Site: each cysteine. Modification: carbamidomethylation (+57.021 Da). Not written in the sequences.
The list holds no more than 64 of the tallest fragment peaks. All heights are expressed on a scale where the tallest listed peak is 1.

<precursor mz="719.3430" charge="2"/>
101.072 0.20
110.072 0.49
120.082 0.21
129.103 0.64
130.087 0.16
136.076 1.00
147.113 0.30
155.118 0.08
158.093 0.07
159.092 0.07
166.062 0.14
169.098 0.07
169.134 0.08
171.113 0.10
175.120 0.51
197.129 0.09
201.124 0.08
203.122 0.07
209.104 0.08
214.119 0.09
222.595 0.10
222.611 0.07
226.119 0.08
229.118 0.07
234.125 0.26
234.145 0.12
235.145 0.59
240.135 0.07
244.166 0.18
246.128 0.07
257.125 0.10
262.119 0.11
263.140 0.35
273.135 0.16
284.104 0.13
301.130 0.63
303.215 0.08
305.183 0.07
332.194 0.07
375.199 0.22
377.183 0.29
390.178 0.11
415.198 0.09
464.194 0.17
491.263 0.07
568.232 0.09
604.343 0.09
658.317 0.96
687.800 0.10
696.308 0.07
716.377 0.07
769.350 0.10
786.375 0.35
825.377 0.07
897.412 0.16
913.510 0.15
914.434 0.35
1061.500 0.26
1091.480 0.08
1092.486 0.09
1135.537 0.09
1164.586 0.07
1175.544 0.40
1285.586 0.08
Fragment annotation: Imm-Q 101.072, Imm-F 120.082, Imm-Y 136.076, y1-NH3 158.093, int PA 169.098, y1 175.120, int VN 214.119, int QP 226.119, int NF-CO 234.125, a2 235.145, int QQ 257.125, int NF 262.119, b2 263.140, y3 375.199, b3 377.183, int NFQ 390.178, y6 658.317, y7-NH3 769.350, y7 786.375, y8-NH3 897.412, y8 914.434, y9 1061.500, y10 1175.544
Best hit: YVNFQQPADAER - 99%
Modified residues: none | Calculated monoisotopic mass: 1436.6684 Da | Precursor mass error: +2.1 ppm

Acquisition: Biological source: Homo sapiens. Recorded for this sample: material: bladder tissue; method: LC-MS/MS, Q Exactive HF. Fragmentation technique: HCD.